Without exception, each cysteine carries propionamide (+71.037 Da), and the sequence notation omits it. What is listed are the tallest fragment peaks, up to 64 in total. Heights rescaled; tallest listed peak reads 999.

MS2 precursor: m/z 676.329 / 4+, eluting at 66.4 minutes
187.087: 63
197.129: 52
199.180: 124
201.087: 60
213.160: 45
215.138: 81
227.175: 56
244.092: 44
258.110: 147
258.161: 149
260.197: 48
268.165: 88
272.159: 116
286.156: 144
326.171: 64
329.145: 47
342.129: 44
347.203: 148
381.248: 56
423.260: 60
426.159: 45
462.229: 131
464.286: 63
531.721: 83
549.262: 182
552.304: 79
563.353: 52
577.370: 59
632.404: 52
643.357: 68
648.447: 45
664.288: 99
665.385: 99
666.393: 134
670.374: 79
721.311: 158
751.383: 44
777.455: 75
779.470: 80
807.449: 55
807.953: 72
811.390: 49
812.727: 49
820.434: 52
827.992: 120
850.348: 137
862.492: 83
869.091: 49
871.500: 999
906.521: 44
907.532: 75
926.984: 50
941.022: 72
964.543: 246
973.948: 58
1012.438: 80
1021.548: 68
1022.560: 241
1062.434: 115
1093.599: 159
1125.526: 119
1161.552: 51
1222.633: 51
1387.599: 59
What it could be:
- TAVLQELATHLHPVEPDEGDSDATR as its M+1 isotope, 0.55
- TAVLQ[Deamidated]ELATHLHPVEPDEGDSDATR, 0.30
- something else, 0.15
Protein match: LRAT domain containing 2 (LRATD2, F6R1D7)
Location: 265-289
Assigned peaks (best match): 347.203: y3 +ATR, 462.229: y4 +D, 549.262: y5 +S, 664.288: y6 +D, 721.311: y7 +G, 850.348: y8 +E, 1062.434: y10 +PD, 531.721: y10²⁺, 1387.599: y13 +PVE, 973.948: y18²⁺, 272.159: b3 +TAV, 820.434: b15²⁺, 326.171: internal PVE, 342.129: internal EPD

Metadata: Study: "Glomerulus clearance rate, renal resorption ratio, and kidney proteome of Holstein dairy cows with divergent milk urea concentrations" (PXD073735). Material from Bos taurus was analysed. Recorded for this sample: strain: German Holstein; material: kidney cortex and medulla; medium: total mixed ration, 15% crude protein. The sample was digested using trypsin. Spectra from Q Exactive HF.